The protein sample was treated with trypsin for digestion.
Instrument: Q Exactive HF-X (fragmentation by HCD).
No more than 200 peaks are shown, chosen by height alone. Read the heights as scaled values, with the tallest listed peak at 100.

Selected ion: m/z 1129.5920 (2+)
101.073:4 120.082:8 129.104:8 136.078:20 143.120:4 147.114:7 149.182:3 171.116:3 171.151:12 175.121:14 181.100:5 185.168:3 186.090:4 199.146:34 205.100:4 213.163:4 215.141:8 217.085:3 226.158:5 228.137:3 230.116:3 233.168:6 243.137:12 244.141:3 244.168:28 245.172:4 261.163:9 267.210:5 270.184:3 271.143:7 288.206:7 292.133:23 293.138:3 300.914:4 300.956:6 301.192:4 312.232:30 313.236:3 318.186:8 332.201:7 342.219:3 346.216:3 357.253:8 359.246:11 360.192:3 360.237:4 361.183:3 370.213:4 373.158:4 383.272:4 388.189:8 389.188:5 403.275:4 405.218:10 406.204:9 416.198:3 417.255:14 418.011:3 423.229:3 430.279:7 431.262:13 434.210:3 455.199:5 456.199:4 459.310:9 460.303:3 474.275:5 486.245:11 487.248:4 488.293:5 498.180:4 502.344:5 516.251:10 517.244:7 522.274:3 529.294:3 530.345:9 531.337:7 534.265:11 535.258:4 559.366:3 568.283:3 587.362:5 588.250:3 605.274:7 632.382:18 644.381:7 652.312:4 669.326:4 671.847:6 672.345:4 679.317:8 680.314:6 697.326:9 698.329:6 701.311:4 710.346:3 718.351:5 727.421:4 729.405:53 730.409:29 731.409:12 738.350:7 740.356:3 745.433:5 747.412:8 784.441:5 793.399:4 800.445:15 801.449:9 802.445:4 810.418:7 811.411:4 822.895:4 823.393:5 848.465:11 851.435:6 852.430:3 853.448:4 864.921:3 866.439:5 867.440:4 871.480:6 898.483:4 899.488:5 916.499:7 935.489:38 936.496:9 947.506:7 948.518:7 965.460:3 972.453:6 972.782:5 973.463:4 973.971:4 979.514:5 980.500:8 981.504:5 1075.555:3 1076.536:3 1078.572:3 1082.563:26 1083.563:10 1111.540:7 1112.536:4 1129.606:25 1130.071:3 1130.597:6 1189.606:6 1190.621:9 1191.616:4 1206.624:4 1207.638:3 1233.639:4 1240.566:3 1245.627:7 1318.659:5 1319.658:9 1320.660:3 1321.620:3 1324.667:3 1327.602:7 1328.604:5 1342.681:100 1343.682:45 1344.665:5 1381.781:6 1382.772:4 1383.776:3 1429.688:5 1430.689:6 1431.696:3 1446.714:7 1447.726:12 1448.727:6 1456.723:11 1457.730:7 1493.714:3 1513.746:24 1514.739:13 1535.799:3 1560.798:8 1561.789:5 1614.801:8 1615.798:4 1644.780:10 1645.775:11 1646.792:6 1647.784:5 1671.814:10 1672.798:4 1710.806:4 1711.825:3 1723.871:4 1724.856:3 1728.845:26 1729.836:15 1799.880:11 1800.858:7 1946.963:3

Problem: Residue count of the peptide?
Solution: 22 amino acid residues.

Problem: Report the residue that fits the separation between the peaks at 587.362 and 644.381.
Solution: With a residue mass of 57.021, glycine (G) matches the gap of 57.019.

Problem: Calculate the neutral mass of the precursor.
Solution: It is 2257.169 Da, since (m/z − 1.00728) × 2 gives that value.

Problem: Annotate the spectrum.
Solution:
175.12 y1
288.21 y2
359.25 y3
430.28 y4
531.34 y5
632.38 y6
747.41 y7
848.47 y8
935.49 y9
1082.56 y10
1245.63 y11
1342.68 y12
671.85 y12²⁺
1456.72 y13
1513.75 y14
1614.80 y15
1671.81 y16
1728.85 y17
864.92 y17²⁺
1799.88 y18
1946.96 y19
199.15 b2
312.23 b3
530.35 b5
587.36 b6
644.38 b7
745.43 b8
916.50 b10
342.22 y3-NH3
1324.67 y12-H2O
965.46 y19-NH3²⁺
727.42 b8-H2O
784.44 b9-H2O
898.48 b10-H2O
1710.81 b17-NH3
171.15 a2
502.34 a5
559.37 a6
185.17 internal VI-CO
186.09 internal AGG
213.16 internal VI
217.09 internal TD
233.17 internal IF-CO
261.16 internal IF
332.20 internal IFA
120.08 imm. F
136.08 imm. Y
313.24 b3+i
672.35 y12²⁺+i
936.50 y9+i
1083.56 y10+i
1343.68 y12+i
1457.73 y13+i
1514.74 y14+i
1615.80 y15+i
1729.84 y17+i

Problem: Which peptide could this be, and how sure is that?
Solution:
- VVIFAGGTGNPYFSTDTTAALR, 99%
Likely co-fragmented peptide: ELYQYIQENQFAPGSMLPK, 2+, precursor 1128.57. Ions: y1 147.11, b2 243.14, y2 244.17, y3 357.25, b3 406.20, y4 488.29, b4 534.27, b5 697.33, y7 729.41, y8 800.45, b6 810.42, y12 1318.66, y13 1446.71